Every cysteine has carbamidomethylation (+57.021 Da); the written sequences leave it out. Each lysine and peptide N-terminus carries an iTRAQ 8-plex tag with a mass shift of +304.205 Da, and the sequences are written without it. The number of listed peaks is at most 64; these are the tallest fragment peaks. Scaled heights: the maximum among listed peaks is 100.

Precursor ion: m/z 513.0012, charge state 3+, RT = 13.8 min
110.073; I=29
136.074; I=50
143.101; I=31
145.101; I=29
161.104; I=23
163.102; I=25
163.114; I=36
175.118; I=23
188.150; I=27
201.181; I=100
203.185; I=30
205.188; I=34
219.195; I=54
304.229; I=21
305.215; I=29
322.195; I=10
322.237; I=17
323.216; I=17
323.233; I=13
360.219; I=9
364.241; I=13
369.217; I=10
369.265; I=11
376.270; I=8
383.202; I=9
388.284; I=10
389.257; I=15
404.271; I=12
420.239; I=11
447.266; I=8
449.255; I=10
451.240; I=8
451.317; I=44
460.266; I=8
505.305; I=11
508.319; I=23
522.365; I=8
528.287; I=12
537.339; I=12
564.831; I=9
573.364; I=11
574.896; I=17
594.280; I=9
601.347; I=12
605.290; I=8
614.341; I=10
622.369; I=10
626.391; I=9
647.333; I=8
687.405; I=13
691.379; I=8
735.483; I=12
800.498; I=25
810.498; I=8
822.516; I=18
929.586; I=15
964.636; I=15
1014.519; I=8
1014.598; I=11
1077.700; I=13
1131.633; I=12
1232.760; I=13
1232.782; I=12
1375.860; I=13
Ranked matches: {"KLNIAITR": "90%"}
Modified residues: only the fixed ones; Theoretical neutral mass: 1535.9973 Da; Share of listed intensity explained: 15%; Precursor neutral mass: 1535.982 Da; Residues whose order the peaks leave open: I6-T7
Peak assignments:
175.118 → y1
305.215 → intact tag
369.265 → b1^2
389.257 → y3
573.364 → y5
574.896 → b5^2
687.405 → y6
800.498 → y7
964.636 → b3
1077.700 → b4

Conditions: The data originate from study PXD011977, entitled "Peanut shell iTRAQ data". The biological source of the sample is Arachis hypogaea. Sample details: run type: fraction series; material: shell; extract: high-pH reversed-phase peptide fraction; itraq channels: mixed treatment conditions. Peptides were generated by digestion with trypsin. The instrument was TripleTOF 5600.